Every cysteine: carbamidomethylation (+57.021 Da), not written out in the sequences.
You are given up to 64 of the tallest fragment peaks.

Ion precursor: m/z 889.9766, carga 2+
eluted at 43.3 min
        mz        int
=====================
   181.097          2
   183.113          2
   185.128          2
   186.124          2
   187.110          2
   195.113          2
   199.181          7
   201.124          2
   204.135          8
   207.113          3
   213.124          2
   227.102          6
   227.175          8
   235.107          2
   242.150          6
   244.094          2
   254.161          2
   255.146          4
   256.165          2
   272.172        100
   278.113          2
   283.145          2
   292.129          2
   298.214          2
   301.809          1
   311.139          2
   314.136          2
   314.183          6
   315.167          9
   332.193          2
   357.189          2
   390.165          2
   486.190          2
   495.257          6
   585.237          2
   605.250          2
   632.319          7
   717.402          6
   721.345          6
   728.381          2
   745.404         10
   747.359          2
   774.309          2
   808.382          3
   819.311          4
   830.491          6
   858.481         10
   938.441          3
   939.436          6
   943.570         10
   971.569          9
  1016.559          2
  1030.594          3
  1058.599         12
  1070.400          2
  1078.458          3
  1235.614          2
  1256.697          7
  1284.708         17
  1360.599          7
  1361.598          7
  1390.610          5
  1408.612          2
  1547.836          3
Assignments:
- 204.14: y2 +GK
- 332.19: y3 +Q
- 495.26: y4 +Y
- 721.35: y6 +PE
- 808.38: y7 +S
- 357.19: b3 +RAE
- 632.32: b5 +FQ
- 745.40: b6 +I
- 858.48: b7 +I
- 971.57: b8 +I
- 1058.60: b9 +S
- 1284.71: b11 +PE
- 186.12: y2-H2O
- 187.11: y2-NH3
- 314.18: y3-H2O
- 315.17: y3-NH3
- 1016.56: y9-H2O
- 728.38: b6-NH3
- 717.40: a6
- 830.49: a7
- 943.57: a8
- 1256.70: a11
- 314.14: internal-SPE
- 390.17: internal-PEY
Best hit: RAEFQIIISPEYQGK
Conf.: 99%
Monoisotopic mass: 1777.9363 Da; Error: +1.3 ppm; Precursor neutral mass: 1777.939 Da

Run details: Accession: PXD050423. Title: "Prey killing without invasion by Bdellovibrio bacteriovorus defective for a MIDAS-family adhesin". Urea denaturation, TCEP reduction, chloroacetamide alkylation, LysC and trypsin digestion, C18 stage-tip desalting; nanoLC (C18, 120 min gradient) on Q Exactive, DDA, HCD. Conditions of this sample: organism: Escherichia coli prey with Bdellovibrio bacteriovorus predator; strain: B. bacteriovorus HD100 Δbd0875 on E. coli S17-1; material: empty bdelloplasts enriched by Percoll gradient; genotype: predator deletion of bd0875 (MIDAS adhesin). Digested with trypsin. The instrument in this experiment was Q Exactive; ions were fragmented by HCD.